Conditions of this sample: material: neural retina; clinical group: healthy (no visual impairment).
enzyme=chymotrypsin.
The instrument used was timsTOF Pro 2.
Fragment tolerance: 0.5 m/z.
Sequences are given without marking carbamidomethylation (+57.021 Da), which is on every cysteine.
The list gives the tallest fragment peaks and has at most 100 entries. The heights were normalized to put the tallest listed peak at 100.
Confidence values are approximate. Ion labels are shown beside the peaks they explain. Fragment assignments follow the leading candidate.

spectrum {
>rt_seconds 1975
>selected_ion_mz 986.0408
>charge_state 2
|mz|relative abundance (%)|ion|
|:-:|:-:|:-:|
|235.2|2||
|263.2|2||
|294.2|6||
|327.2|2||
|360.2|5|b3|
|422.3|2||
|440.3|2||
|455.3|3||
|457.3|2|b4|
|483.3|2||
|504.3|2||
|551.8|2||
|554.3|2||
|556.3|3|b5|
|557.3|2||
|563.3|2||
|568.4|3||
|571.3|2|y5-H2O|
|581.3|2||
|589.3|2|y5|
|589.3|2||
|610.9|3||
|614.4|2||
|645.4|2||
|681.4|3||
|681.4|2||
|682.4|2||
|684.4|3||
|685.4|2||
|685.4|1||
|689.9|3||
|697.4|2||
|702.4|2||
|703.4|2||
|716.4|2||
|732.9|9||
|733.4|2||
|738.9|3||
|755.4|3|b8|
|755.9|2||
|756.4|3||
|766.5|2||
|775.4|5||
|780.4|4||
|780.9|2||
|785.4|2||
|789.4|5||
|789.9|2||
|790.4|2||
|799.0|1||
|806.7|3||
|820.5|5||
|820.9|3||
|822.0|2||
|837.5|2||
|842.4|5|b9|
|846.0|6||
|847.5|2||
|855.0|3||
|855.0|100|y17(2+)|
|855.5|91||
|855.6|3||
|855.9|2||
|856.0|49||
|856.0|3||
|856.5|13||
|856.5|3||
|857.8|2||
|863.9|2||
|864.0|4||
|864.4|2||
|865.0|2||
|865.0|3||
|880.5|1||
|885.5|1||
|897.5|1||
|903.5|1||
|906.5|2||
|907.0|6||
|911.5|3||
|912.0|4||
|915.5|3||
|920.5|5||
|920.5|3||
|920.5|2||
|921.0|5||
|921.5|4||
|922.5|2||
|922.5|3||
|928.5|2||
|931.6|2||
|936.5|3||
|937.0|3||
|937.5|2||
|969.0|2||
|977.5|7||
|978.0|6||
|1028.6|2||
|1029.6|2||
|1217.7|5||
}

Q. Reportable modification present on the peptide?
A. No, nothing to report.

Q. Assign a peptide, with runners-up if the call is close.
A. {"VYPPVGAASTPTKLQESLL": "99%"}

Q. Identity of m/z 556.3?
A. Identity of m/z 556.3: b5 - the first 5 residues (VYPPV), charge 1+.

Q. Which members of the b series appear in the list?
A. b3, b4, b5, b8 and b9.

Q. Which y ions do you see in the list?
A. y5 and y17.

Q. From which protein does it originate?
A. S-arrestin (SAG, P10523), residues 94 to 112.